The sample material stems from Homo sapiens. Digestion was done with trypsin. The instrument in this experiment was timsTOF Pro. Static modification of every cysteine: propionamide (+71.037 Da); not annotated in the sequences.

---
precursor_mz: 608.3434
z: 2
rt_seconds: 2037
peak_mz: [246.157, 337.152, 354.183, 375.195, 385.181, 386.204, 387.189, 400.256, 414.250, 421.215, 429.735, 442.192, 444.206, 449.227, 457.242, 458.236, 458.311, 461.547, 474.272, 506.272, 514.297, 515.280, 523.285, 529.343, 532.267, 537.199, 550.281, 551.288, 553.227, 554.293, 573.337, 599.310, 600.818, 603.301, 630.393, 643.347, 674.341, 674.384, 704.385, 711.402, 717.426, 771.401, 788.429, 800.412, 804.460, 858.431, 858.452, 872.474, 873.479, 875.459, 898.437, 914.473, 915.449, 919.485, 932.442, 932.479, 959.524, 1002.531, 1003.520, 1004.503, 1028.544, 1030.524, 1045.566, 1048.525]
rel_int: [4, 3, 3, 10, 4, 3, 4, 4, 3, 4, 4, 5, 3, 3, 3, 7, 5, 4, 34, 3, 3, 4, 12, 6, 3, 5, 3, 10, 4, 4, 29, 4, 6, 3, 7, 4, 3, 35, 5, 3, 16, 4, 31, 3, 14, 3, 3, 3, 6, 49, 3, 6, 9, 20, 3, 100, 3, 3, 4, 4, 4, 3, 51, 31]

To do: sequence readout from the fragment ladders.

Converting the precursor at m/z 608.3434 (2+) to neutral mass gives 1214.672 Da.

y-ion series, C-terminus onward, starting at 19.018 (water plus a proton):
y2 246.157: +227.139 = a gap that may be A + R, or L/I + N, or Q + V (this step gives no order)
y3 375.195: +129.038 = E
y4 474.272: +99.077 = V
y5 573.337: +99.065 = V
y6 674.384: +101.047 = T
y7 788.429: +114.045 = N
y8 875.459: +87.030 = S
y9 932.479: +57.020 = G
y10 1045.566: +113.087 = L/I
MH+ exceeds the last y ion by 170.11, corresponding to a gap that may be A + V, or G + L/I (this step gives no order)

So far the sequence reads <170.11>LGSNTVVE<227.139>, with masses in place of the unread parts. Read L as L or I.

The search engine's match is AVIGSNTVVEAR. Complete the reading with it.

170.11 Da is AV, whose residues add up to 170.106.
227.139 Da is AR, whose residues add up to 227.138.
Peptide mass: 1214.662 Da (calculated).

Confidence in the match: 0.99
Ions assigned: 246.157 is y(2); 375.195 is y(3); 474.272 is y(4); 573.337 is y(5); 674.384 is y(6); 788.429 is y(7); 875.459 is y(8); 932.479 is y(9); 1045.566 is y(10); 523.285 is y(10) 2+; 643.347 is b(7); 457.242 is y(4)-NH3; 771.401 is y(7)-NH3; 386.204 is y(7)-NH3 2+; 858.431 is y(8)-NH3; 914.473 is y(9)-H2O; 915.449 is y(9)-NH3; 458.236 is y(9)-NH3 2+; 1028.544 is y(10)-NH3